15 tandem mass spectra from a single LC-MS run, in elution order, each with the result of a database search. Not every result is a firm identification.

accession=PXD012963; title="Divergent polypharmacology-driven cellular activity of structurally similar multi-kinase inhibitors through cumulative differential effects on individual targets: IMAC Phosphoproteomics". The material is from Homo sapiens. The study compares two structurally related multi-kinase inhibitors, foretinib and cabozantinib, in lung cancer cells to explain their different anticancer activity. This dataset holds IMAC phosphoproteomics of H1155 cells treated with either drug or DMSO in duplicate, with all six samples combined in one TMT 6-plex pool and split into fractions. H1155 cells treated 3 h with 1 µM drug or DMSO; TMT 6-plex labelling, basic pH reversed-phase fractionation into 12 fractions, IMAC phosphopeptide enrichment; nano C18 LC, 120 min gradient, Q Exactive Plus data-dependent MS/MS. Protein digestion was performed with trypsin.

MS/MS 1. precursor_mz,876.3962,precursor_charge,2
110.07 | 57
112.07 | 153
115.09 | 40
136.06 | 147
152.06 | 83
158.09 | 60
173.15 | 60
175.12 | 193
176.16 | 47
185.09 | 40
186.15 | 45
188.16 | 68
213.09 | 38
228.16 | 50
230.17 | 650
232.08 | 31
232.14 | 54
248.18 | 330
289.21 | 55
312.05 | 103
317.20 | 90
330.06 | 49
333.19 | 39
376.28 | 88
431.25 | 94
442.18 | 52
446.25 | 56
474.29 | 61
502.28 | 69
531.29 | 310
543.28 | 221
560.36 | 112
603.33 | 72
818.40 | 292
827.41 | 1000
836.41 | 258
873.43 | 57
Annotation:
y2: 232.14
y3: 333.19
y5: 531.29
b1: 317.20
b2: 431.25
b3: 502.28
b4: 603.33
y1-17: 158.09
b7-18: 873.43
a1: 289.21
a3: 474.29
precursor-98^2: 827.41
tag ion: 230.17
Likeliest peptide: (tmt)-SNATNSSYS(ph)PTTGR
Match confidence: possible, 55%
Runners-up: (tmt)-SNATNS(ph)SYSPTTGR, unlikely, 20%; (tmt)-SNATNSS(ph)YSPTTGR, unlikely, 20%
Measured neutral mass: 1750.778 Da

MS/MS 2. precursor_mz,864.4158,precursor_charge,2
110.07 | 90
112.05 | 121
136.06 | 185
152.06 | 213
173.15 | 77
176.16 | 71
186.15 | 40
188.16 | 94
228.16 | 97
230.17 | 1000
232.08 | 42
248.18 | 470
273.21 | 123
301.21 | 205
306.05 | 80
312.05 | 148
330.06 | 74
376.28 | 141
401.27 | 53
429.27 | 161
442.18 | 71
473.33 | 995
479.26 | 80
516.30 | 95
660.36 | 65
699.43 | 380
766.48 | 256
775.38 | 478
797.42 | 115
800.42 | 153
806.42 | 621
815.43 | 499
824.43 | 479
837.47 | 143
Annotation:
y1: 376.28
y2: 473.33
y4: 699.43
b1: 301.21
b2: 429.27
b3: 516.30
b5: 660.36
b6: 775.38
a1: 273.21
a2: 401.27
precursor-98^2: 815.43
tag ion: 230.17
Likeliest peptide: (tmt)-AQSGSDSS(ph)PEPK(tmt)
Match confidence: likely, 80%
Runners-up: (tmt)-AQSGSDS(ph)SPEPK(tmt), unlikely, 15%
Measured neutral mass: 1726.817 Da

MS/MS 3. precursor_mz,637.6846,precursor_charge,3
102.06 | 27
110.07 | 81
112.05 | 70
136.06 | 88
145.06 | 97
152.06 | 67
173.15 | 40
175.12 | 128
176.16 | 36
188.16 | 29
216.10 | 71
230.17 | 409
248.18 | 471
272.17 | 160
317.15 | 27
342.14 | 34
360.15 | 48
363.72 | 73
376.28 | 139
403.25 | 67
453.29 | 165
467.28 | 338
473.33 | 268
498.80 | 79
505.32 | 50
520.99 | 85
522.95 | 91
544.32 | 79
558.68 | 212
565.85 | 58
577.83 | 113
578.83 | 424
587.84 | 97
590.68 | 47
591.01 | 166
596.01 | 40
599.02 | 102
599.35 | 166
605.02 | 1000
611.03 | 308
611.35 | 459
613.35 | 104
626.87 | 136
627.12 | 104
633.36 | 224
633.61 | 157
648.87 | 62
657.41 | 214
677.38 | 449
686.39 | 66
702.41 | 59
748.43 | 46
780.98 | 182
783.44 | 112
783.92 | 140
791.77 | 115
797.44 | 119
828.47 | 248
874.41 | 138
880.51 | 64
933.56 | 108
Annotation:
y1: 376.28
y2: 473.33
y4: 657.41
b3^2: 403.25
b4: 933.56
b4^2: 467.28
b6^2: 544.32
y3-17^2: 272.17
y5-98^2: 363.72
y7-98: 880.51
b7-98^2: 578.83
precursor-98^3: 605.02
tag ion: 230.17
Likeliest peptide: (tmt)-K(tmt)MSQPGS(ph)PSPK(tmt)
Match confidence: confident, 99%
Runners-up: nothing close
PTMs: a TMT 6/10/11-plex tag on the N-terminus, a TMT 6/10/11-plex tag on K1, phosphorylation on S7 and a TMT 6/10/11-plex tag on K11
Formula: C72[13C]12H143N17[15N]3O25PS
Error: +0.8 ppm
Bond coverage: 6 of 10
Measured neutral mass: 1910.032 Da

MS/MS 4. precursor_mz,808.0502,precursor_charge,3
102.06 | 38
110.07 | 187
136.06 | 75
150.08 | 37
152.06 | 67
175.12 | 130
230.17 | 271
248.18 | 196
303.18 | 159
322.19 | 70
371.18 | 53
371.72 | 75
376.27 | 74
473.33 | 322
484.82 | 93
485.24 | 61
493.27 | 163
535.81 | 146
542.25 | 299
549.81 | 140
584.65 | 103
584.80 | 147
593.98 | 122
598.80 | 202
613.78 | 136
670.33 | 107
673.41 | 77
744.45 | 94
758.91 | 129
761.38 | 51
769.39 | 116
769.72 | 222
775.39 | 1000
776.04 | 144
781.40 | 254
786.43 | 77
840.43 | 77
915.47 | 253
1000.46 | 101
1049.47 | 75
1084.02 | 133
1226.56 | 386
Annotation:
y1: 175.12
y2: 303.18
y5: 670.33
y8: 1000.46
y10: 1226.56
y10^2: 613.78
b4^2: 371.18
b6^2: 485.24
b7^2: 542.25
b8^2: 598.80
b4-98^2: 322.19
b5-98^2: 371.72
b7-98^2: 493.27
b8-98^2: 549.81
precursor-98^3: 775.39
imm. E: 102.06
imm. H: 110.07
tag ion: 230.17
Likeliest peptide: (tmt)-S(ph)TRSVENLPEC(cam)GITHEQR
Match confidence: possible, 50%
Runners-up: (tmt)-STRS(ph)VENLPEC(cam)GITHEQR, unlikely, 30%; (tmt)-ST(ph)RSVENLPEC(cam)GITHEQR, unlikely, 15%
Measured neutral mass: 2421.129 Da

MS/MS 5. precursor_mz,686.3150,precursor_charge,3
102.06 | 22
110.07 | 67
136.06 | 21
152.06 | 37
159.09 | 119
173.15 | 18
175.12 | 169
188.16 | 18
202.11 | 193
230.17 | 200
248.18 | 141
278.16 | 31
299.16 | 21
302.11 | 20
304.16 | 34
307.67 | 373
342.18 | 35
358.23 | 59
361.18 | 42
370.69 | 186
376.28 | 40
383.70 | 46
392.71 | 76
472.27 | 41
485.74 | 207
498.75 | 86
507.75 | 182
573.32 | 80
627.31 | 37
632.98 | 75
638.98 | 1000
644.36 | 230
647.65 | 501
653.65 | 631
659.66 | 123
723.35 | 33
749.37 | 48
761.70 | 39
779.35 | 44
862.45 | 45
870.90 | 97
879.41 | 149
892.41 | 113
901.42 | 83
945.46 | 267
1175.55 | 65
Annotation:
y1: 175.12
y2: 304.16
y3: 361.18
y5^2: 307.67
b1: 358.23
b2: 472.27
b3: 573.32
b4: 644.36
b6: 945.46
b8: 1175.55
y5-17^2: 299.16
y6-98^2: 342.18
y7-98^2: 392.71
y9-98^2: 507.75
precursor-98^3: 653.65
imm. E: 102.06
imm. W: 159.09
tag ion: 230.17
Likeliest peptide: (tmt)-QNTAWDTETS(ph)PRGER
Match confidence: confident, 99%
Runners-up: nothing close
PTMs: a TMT 6/10/11-plex tag on the N-terminus and phosphorylation on S10
Formula: C79[13C]4H131N25[15N]O33P
Error: +0.9 ppm
Bond coverage: 10 of 14
Measured neutral mass: 2055.923 Da

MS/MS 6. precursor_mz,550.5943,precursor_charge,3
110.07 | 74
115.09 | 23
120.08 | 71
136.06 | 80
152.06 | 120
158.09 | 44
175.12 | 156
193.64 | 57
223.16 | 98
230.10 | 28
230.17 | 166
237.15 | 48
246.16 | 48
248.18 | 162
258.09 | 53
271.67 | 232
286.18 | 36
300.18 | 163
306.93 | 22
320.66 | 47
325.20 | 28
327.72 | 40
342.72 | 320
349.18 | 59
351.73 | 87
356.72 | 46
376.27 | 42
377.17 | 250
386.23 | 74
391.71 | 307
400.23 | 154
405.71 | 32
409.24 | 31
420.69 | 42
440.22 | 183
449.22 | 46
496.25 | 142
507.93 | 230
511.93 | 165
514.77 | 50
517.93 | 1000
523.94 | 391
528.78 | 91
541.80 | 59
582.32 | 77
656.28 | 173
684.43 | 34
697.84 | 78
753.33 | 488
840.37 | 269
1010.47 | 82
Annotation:
y1: 175.12
y3: 349.18
y4: 496.25
y5: 656.28
y6: 753.33
y6^2: 377.17
y7: 840.37
y7^2: 420.69
y9: 1010.47
b1^2: 193.64
b2^2: 237.15
b3^2: 320.66
b5^2: 405.71
b6^2: 449.22
y1-17: 158.09
b3-98^2: 271.67
b4-98^2: 300.18
b5-98^2: 356.72
b6-98^2: 400.23
b6-18^2: 440.22
b8-98^2: 528.78
precursor-98^3: 517.93
internal-PC(cam)-28: 230.10
internal-PC(cam): 258.09
imm. F: 120.08
tag ion: 230.17
Likeliest peptide: (tmt)-RSS(ph)GISPC(cam)FSSR
Match confidence: probable, 90%
Runners-up: (tmt)-RS(ph)SGISPC(cam)FSSR, unlikely, 5%
PTMs: a TMT 6/10/11-plex tag on the N-terminus, phosphorylation on S3 and carbamidomethylation on C8
Formula: C62[13C]4H110N20[15N]O24PS
Error: +0.9 ppm
Bond coverage: 9 of 11
Measured neutral mass: 1648.761 Da

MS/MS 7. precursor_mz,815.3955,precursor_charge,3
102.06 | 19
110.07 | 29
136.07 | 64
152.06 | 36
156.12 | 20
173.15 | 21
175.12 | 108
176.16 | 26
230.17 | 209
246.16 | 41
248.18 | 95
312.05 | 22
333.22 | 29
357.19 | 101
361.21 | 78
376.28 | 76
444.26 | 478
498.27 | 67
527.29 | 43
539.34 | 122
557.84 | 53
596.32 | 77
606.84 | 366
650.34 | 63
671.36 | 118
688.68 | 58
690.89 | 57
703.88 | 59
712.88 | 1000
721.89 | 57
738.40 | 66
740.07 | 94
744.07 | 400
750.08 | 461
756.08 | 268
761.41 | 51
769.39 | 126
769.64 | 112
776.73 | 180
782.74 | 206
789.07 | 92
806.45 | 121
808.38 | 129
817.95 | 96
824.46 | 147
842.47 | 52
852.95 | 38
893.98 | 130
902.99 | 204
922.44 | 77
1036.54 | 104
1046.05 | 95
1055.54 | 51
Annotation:
y1: 175.12
y2: 246.16
y4: 444.26
y8: 922.44
b1: 361.21
b2: 498.27
b6^2: 606.84
b7^2: 671.36
y5-98: 527.29
y8-98: 824.46
b8-98^2: 712.88
b9-98^2: 761.41
b10-98^2: 817.95
a1: 333.22
precursor-98^3: 782.74
imm. E: 102.06
imm. H: 110.07
tag ion: 230.17
Likeliest peptide: (tmt)-MHIEK(tmt)DET(ph)PLST(ph)PTAR
Match confidence: probable, 95%
Runners-up: nothing close
PTMs: a TMT 6/10/11-plex tag on the N-terminus, a TMT 6/10/11-plex tag on K5, phosphorylation on T8 and phosphorylation on T12
Formula: C93[13C]8H170N24[15N]2O37P2S
Error: +0.9 ppm
Bond coverage: 8 of 15
Measured neutral mass: 2443.165 Da

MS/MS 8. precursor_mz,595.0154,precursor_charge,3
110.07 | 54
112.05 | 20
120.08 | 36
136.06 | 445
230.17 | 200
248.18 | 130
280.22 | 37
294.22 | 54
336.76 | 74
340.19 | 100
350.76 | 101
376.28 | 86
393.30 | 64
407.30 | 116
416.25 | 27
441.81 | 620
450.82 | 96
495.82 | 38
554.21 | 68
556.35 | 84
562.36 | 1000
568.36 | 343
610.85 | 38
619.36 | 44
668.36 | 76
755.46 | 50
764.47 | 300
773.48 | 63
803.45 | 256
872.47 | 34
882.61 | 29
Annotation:
y1: 376.28
y3: 619.36
y5: 803.45
b1^2: 294.22
b2^2: 350.76
b3^2: 407.30
y6-98: 872.47
b4-98: 882.61
b4-98^2: 441.81
precursor-98^3: 562.36
tag ion: 230.17
Likeliest peptide: (tmt)-K(tmt)LLS(ph)PSNEK(tmt)
Match confidence: confident, 99%
Runners-up: nothing close
PTMs: a TMT 6/10/11-plex tag on the N-terminus, a TMT 6/10/11-plex tag on K1, phosphorylation on S4 and a TMT 6/10/11-plex tag on K9
Formula: C68[13C]12H139N15[15N]3O24P
Error: -1.0 ppm
Bond coverage: 6 of 8
Measured neutral mass: 1782.024 Da

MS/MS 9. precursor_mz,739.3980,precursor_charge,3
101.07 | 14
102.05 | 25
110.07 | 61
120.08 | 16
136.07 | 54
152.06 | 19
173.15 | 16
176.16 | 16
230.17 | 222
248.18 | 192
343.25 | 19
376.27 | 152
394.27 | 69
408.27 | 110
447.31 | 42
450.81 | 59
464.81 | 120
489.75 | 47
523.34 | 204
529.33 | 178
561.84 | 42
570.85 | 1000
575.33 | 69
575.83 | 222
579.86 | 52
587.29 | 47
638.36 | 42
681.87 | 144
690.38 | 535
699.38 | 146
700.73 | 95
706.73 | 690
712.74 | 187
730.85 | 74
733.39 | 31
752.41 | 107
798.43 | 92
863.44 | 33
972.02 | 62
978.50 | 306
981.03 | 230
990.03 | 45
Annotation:
y1: 376.27
y2: 523.34
y3: 638.36
y4: 752.41
y6: 978.50
y6^2: 489.75
b3^2: 408.27
b4^2: 464.81
b5^2: 529.33
y5-18: 863.44
b6-98^2: 570.85
b10-98^2: 798.43
precursor-98^3: 706.73
precursor-18^3: 733.39
imm. E: 102.05
imm. F: 120.08
tag ion: 230.17
Likeliest peptide: (tmt)-EK(tmt)VIET(ph)PENDFK(tmt)
Match confidence: confident, 99%
Runners-up: nothing close
PTMs: a TMT 6/10/11-plex tag on the N-terminus, a TMT 6/10/11-plex tag on K2, phosphorylation on T6 and a TMT 6/10/11-plex tag on K12
Formula: C88[13C]12H162N18[15N]3O32P
Error: -1.1 ppm
Bond coverage: 8 of 11
Measured neutral mass: 2215.172 Da

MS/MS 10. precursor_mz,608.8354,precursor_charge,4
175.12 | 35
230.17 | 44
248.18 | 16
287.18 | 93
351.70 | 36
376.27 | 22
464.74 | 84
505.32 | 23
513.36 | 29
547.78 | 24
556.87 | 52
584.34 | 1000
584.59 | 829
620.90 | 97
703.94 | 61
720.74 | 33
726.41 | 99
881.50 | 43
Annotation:
y1: 175.12
y4^2: 287.18
y5^2: 351.70
y7^2: 464.74
b3: 513.36
b6^2: 556.87
b7^2: 620.90
y9-98^2: 547.78
b9-98^2: 703.94
b12-98^2: 881.50
precursor-98^4: 584.34
tag ion: 230.17
precursor-98^4+i: 584.59
Likeliest peptide: (tmt)-LGILEK(tmt)QPS(ph)PEEIRER
Match confidence: probable, 90%
Runners-up: nothing close
PTMs: a TMT 6/10/11-plex tag on the N-terminus, a TMT 6/10/11-plex tag on K6 and phosphorylation on S9
Formula: C98[13C]8H181N26[15N]2O34P
Error: -4.8 ppm
Bond coverage: 7 of 15
Measured neutral mass: 2431.312 Da

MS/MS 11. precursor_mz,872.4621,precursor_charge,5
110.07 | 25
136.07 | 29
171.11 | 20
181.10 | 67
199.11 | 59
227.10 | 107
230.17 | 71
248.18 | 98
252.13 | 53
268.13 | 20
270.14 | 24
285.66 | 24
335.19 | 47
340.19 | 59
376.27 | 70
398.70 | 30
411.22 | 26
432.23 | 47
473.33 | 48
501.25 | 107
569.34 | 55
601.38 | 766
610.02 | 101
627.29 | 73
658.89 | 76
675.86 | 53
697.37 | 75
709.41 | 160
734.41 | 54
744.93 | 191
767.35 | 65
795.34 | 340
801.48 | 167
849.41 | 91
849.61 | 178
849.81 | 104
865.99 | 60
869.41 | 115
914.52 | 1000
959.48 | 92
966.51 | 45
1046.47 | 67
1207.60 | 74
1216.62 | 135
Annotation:
y1: 376.27
y6^2: 601.38
y7^2: 658.89
y8^2: 709.41
y9^2: 744.93
y10^2: 801.48
y11^2: 865.99
y12^2: 914.52
y12^3: 610.02
b2: 432.23
b5: 795.34
b15^2: 959.48
b3-98: 501.25
b5-98: 697.37
b8-98: 966.51
b8-18: 1046.47
b21-18^2: 1207.60
a5: 767.35
internal-AV: 171.11
internal-PT-18: 181.10
internal-PT: 199.11
internal-PE: 227.10
internal-PTA-18: 252.13
internal-PTA: 270.14
internal-PEL: 340.19
internal-PELA: 411.22
internal-PELATD: 627.29
tag ion: 230.17
Likeliest peptide: (tmt)-SDS(ph)PVPTAPTSGGPK(tmt)PSTASAVPELATDPELEK(tmt)K(tmt)
Match confidence: probable, 90%
Runners-up: nothing close
PTMs: a TMT 6/10/11-plex tag on the N-terminus, phosphorylation on S3, a TMT 6/10/11-plex tag on K15, a TMT 6/10/11-plex tag on K33 and a TMT 6/10/11-plex tag on K34
Formula: C177[13C]16H318N41[15N]4O65P
Error: -8.6 ppm
Bond coverage: 11 of 33
Measured neutral mass: 4357.274 Da

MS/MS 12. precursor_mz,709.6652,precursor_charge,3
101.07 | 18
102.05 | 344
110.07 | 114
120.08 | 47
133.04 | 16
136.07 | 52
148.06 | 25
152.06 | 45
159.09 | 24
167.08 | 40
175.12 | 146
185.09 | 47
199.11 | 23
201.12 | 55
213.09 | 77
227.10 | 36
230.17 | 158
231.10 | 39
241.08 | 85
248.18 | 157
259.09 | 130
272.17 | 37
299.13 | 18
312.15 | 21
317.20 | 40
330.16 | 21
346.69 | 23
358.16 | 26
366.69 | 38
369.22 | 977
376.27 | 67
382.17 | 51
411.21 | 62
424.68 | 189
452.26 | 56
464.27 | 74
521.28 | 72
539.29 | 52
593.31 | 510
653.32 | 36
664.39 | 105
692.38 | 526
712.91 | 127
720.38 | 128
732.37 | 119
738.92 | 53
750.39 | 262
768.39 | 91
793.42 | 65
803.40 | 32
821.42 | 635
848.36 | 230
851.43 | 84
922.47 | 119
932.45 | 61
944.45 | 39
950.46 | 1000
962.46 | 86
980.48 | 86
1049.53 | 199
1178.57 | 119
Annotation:
y1: 175.12
y2: 272.17
y3: 369.22
y7: 848.36
y7^2: 424.68
b1: 317.20
b2: 464.27
b3: 593.31
b4: 692.38
b5: 821.42
b6: 950.46
b7: 1049.53
b8: 1178.57
y4-98: 452.26
y5-98: 539.29
y7-98: 750.39
y8-98: 851.43
y9-98: 980.48
b5-18: 803.40
b6-18: 932.45
a4: 664.39
a5: 793.42
a6: 922.47
internal-TP: 199.11
internal-ET-18: 213.09
internal-ET: 231.10
internal-EE-18: 241.08
internal-EE: 259.09
internal-PNS: 299.13
internal-VET-18: 312.15
internal-VET: 330.16
internal-EVE: 358.16
imm. E: 102.05
imm. F: 120.08
tag ion: 230.17
Likeliest peptide: (tmt)-SFEVEEVETPNST(ph)PPR
Match confidence: probable, 95%
Runners-up: nothing close
PTMs: a TMT 6/10/11-plex tag on the N-terminus and phosphorylation on T13
Formula: C86[13C]4H141N21[15N]O35P
Error: -1.6 ppm
Bond coverage: 12 of 15
Measured neutral mass: 2125.974 Da

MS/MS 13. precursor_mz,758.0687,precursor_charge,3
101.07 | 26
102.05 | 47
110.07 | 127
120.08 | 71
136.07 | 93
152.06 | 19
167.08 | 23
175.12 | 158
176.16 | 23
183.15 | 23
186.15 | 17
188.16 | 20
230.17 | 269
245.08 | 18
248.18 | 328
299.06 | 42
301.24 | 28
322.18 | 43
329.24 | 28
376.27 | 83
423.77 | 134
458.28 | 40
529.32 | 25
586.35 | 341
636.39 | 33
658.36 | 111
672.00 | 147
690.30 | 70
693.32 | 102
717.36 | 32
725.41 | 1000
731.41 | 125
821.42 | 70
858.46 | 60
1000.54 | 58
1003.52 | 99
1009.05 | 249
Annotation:
y1: 175.12
y5^2: 423.77
y8^2: 586.35
b1: 329.24
b2: 458.28
b3: 529.32
b4: 658.36
b5: 821.42
b7-98: 1003.52
a1: 301.24
precursor-98^3: 725.41
imm. Q: 101.07
imm. E: 102.05
tag ion: 230.17
Likeliest peptide: (tmt)-VEAEYLS(ph)PLDK(tmt)SQVR
Match confidence: confident, 99%
Runners-up: nothing close
PTMs: a TMT 6/10/11-plex tag on the N-terminus, phosphorylation on S7 and a TMT 6/10/11-plex tag on K11
Formula: C92[13C]8H165N22[15N]2O33P
Error: -3.3 ppm
Bond coverage: 8 of 14
Measured neutral mass: 2271.184 Da

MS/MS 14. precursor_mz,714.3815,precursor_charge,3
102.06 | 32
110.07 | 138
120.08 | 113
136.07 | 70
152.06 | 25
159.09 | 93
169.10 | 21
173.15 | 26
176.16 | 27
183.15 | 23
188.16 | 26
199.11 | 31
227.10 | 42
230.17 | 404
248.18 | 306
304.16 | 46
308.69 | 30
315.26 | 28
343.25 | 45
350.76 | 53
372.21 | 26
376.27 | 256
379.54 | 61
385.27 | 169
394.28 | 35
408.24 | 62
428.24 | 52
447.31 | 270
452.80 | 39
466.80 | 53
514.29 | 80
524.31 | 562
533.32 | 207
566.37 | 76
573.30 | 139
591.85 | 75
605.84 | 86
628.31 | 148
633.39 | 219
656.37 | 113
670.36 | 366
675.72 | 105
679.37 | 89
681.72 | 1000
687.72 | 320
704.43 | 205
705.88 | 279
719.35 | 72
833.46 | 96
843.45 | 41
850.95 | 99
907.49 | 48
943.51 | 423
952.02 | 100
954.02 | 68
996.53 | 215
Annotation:
y1: 376.27
y2: 447.31
y3: 633.39
y4: 704.43
y5: 833.46
y6: 996.53
b1: 343.25
b2^2: 350.76
b5^2: 573.30
b7^2: 719.35
y3-17^2: 308.69
y10-98^2: 850.95
b3-98^2: 385.27
b4-98^2: 466.80
b5-98^2: 524.31
b6-98^2: 605.84
b7-98^2: 670.36
b8-98^2: 705.88
a1: 315.26
precursor-98^3: 681.72
imm. E: 102.06
imm. W: 159.09
tag ion: 230.17
Likeliest peptide: (tmt)-IK(tmt)S(ph)YDYEAWAK(tmt)
Match confidence: confident, 99%
Runners-up: nothing close
PTMs: a TMT 6/10/11-plex tag on the N-terminus, a TMT 6/10/11-plex tag on K2, phosphorylation on S3 and a TMT 6/10/11-plex tag on K11
Formula: C89[13C]12H153N17[15N]3O28P
Error: +0.6 ppm
Bond coverage: 8 of 10
Measured neutral mass: 2140.123 Da

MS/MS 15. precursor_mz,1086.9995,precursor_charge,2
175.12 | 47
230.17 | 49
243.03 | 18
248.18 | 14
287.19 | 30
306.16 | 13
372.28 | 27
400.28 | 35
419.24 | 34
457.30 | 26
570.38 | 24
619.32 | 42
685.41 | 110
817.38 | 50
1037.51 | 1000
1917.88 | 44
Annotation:
y1: 175.12
y2: 306.16
y3: 419.24
y5: 619.32
b1: 287.19
b2: 400.28
b3: 457.30
b4: 570.38
b5: 685.41
y7-98: 817.38
a2: 372.28
tag ion: 230.17
Likeliest peptide: (tmt)-GIGLDESELDS(ph)EAELMR
Match confidence: probable, 90%
Runners-up: (tmt)-GIGLDES(ph)ELDSEAELMR, unlikely, 5%
PTMs: a TMT 6/10/11-plex tag on the N-terminus and phosphorylation on S11
Formula: C84[13C]4H147N21[15N]O37PS
Error: -0.7 ppm
Bond coverage: 9 of 16
Measured neutral mass: 2171.984 Da